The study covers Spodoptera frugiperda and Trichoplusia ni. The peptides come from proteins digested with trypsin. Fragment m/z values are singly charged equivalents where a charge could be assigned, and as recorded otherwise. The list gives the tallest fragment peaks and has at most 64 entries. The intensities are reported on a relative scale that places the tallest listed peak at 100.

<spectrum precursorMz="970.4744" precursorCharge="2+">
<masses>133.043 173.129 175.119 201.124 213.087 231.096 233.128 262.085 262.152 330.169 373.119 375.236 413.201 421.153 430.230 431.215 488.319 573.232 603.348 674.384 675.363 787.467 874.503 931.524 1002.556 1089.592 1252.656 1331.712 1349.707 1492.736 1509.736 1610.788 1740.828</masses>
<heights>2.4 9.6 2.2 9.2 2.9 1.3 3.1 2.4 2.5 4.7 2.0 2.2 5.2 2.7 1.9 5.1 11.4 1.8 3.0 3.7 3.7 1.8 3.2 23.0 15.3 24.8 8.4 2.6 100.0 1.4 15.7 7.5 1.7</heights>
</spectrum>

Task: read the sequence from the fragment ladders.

Precursor m/z = 970.4744, charge = 2+, neutral mass = 1938.934 Da.

Reading from the C-terminal end, the y series starts at water plus a proton (19.018):
y1 175.119: +156.101 = R
y2 262.152: +87.033 = S
y3 375.236: +113.084 = L/I
y4 488.319: +113.083 = L/I
y5 603.348: +115.029 = D
y6 674.384: +71.036 = A
y7 787.467: +113.083 = L/I
y8 874.503: +87.036 = S
y9 931.524: +57.021 = G
y10 1002.556: +71.032 = A
y11 1089.592: +87.036 = S
y12 1252.656: +163.064 = Y
y13 1349.707: +97.051 = P
y14 1509.736: +160.029 = C(+57.02)
y15 1610.788: +101.052 = T
Whole peptide (MH+) minus the last y ion: 329.15 = an unassigned stretch

The b series goes from the N-terminus, and its starting value is a proton (1.007):
b2 201.124: +200.117 = a gap that could be L/I + S, or T + V
b3 330.169: +129.045 = E
b4 431.215: +101.046 = T

That gives <200.117>ETC(cam)PYSAGSLADLLSR; these steps do not settle the rest. Each L may be isoleucine.

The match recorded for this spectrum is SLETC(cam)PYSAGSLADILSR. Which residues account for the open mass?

200.117: SL, 200.116 by calculation
Its calculated mass is 1938.936 Da, and the precursor gives 1938.934.

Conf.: confident
Explained peaks:
133.043 imm C(cam)
173.129 a2
175.119 y1
201.124 b2
213.087 ET-18 internal
231.096 ET internal
262.085 TC(cam) internal
262.152 y2
330.169 b3
375.236 y3
413.201 b4-18
421.153 C(cam)PY internal
431.215 b4
488.319 y4
573.232 b5-18
603.348 y5
674.384 y6
675.363 y13^2
787.467 y7
874.503 y8
931.524 y9
1002.556 y10
1089.592 y11
1252.656 y12
1331.712 y13-18
1349.707 y13
1509.736 y14
1610.788 y15